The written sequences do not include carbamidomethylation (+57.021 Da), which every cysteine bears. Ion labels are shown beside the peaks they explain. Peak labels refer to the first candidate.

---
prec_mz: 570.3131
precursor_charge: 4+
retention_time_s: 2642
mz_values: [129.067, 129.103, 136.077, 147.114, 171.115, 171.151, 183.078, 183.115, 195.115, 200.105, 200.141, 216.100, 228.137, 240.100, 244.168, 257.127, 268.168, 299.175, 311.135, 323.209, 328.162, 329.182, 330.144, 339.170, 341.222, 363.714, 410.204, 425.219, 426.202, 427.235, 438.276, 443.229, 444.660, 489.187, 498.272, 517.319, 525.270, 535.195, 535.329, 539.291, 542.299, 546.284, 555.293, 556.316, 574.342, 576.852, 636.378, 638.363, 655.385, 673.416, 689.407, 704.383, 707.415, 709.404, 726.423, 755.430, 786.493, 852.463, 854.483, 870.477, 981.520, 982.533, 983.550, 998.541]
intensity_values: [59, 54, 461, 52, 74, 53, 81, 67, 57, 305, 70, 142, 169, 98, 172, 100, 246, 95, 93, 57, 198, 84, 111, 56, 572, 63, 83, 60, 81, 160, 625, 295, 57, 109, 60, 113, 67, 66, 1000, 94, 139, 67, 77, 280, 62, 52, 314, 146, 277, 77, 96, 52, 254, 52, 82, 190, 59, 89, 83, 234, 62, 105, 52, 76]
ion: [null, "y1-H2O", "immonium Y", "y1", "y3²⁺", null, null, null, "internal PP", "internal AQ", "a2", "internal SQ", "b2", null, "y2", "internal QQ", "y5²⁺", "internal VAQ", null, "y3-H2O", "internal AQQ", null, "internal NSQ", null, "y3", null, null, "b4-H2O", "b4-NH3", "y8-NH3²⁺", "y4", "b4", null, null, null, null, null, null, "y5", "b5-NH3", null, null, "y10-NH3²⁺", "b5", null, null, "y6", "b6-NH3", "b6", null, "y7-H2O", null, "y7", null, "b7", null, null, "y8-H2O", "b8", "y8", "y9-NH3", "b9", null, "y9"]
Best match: INSQLVAQQVAQQYATPPPPK
Estimated probability: 0.99
Calculated monoisotopic mass: 2277.2117 Da
Share of listed intensity explained: 79%
Source protein: RING1 and YY1-binding protein (RYBP, Q8N488)
Protein positions: 57-77
Measured neutral mass: 2277.223 Da
Order taken from the database: I1-N2, S3-Q4, V10-Q12

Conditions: Source species: Homo sapiens. The sample was digested using trypsin. Fragmentation: HCD.